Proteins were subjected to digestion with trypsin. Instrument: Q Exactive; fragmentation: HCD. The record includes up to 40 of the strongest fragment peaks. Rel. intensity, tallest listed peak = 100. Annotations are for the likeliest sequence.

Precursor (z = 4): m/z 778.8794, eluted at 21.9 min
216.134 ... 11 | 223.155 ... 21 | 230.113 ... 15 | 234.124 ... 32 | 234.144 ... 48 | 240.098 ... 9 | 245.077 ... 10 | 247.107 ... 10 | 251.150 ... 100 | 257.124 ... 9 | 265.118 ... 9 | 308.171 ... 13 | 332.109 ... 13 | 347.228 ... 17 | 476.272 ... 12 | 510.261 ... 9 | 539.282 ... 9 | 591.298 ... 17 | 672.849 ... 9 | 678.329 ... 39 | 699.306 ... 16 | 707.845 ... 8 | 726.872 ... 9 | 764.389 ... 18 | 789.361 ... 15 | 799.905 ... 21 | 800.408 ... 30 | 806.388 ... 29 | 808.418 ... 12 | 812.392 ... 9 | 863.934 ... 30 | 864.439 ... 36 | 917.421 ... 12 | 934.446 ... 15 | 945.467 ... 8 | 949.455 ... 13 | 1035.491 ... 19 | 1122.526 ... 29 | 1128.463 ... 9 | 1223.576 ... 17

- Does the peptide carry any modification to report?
  The answer is no.

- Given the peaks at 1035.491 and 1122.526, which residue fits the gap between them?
  Peak-to-peak difference 87.035; matches serine (S), residue mass 87.032.

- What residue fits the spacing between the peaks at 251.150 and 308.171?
  The distance between the peaks is 57.021, which fits the residue mass of glycine (G), 57.021.

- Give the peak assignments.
  * 234.144 = y2 +SK
* 347.228 = y3 +I
* 476.272 = y4 +E
* 591.298 = y5 +D
* 678.329 = y6 +S
* 806.388 = y7 +Q
* 934.446 = y8 +Q
* 1035.491 = y9 +T
* 1122.526 = y10 +S
* 1223.576 = y11 +T
* 251.150 = b2 +IH
* 308.171 = b3 +G
* 699.306 = b6 +FED
* 812.392 = b7 +L
* 949.455 = b8 +H
* 764.389 = b14²⁺
* 799.905 = b15²⁺ +A
* 863.934 = b16²⁺ +Q
* 945.467 = b17²⁺ +Y
* 216.134 = y2-H2O
* 789.361 = y7-NH3
* 917.421 = y8-NH3
* 726.872 = b13-H2O²⁺
* 223.155 = a2
* 230.113 = internal TQ
* 245.077 = internal ED
* 247.107 = internal YT-H2O
* 257.124 = internal QQ
* 265.118 = internal YT
* 332.109 = internal SDE
* 800.408 = b15²⁺ isotope
* 864.439 = b16²⁺ isotope

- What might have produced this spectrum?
  IHGFEDLHLHASLGAQYTSTQQSDEISK - 99%

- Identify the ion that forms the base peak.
  Identity of m/z 251.150: b2 - the first 2 residues (IH), charge 1+.

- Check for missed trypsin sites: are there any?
  Count: 0.